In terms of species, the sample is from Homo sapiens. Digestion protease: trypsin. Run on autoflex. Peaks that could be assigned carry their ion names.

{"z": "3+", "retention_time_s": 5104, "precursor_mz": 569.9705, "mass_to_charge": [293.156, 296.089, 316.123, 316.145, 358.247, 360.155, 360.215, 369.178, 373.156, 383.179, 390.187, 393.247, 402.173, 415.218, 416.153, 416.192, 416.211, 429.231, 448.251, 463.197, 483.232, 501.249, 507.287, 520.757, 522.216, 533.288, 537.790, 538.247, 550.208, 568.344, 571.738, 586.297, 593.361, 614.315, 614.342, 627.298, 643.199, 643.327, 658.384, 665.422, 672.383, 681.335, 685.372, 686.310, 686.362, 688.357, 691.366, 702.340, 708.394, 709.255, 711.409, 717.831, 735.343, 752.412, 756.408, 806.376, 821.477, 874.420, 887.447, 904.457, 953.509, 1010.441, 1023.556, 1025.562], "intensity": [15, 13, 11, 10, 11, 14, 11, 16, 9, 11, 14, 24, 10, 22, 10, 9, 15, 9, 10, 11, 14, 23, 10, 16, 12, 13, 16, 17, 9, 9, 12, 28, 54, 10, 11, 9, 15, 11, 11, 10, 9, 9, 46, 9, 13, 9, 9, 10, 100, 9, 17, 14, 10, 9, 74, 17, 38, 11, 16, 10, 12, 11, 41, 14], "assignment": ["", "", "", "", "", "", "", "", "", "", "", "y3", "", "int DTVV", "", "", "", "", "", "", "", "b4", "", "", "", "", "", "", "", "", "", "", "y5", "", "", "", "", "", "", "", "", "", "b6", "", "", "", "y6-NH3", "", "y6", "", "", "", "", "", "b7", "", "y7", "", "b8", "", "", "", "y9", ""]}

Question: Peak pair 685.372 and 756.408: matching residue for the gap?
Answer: The peaks are 71.036 apart, matching alanine (A) with residue mass 71.037.

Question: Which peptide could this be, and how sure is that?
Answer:
  IVQC(cam)LAAMLDTVVFK (prob. 99%)